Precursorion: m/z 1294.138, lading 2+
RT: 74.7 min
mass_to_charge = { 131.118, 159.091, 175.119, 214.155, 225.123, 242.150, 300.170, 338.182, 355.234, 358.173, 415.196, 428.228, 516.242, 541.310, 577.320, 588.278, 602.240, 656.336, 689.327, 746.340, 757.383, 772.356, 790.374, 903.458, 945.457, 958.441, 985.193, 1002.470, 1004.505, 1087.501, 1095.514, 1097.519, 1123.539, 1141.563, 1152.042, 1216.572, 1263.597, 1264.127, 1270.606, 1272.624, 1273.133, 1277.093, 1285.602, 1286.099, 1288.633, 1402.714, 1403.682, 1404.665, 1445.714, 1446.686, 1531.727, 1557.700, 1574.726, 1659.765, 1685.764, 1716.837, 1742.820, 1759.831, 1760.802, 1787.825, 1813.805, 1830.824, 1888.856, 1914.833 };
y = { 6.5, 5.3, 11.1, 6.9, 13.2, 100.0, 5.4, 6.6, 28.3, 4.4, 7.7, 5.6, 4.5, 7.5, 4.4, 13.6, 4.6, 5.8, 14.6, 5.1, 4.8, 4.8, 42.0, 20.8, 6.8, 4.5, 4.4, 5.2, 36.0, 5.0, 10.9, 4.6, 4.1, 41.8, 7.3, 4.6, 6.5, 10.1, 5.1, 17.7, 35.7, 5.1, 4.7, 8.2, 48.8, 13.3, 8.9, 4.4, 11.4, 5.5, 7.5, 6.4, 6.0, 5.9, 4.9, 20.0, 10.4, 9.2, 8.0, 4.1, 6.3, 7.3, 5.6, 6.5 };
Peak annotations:
159.091: imm. W
175.119: y1
214.155: a2
225.123: b2-NH3
242.150: b2
300.170: internal-IW
338.182: y2
355.234: b3
358.173: internal-TAGQ
415.196: internal-IWD
428.228: internal-QIW
516.242: internal-IWDT
541.310: b4
588.278: y4
656.336: b5
689.327: y5
757.383: b6
772.356: y6-H2O
790.374: y6
903.458: y7
1004.505: y8
1141.563: y9
1288.633: y10
1445.714: y11
1742.820: y14-NH3
1759.831: y14
Sequence: LQIWDTAGQER[Deamidated]FHTITTSYYR, probability 0.60; else LQIWDTAGQ[Deamidated]ERFHTITTSYYR, probability 0.30; else LQIWDTAGQERFHTITTSYYR with an M+1 precursor, probability 0.10
Protein's organism: Homo sapiens
Neutral mass: 2586.261 Da

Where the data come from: The specimen is from Homo sapiens. Conditions of this sample: clinical group: histologically normal; time: adult; material: spinal cord; extract: basic reversed-phase peptide fractionation; method: basic reversed-phase fractionation, LTQ Orbitrap Elite; fraction: 01. Digestion was done with trypsin. How were the ions fragmented? By HCD.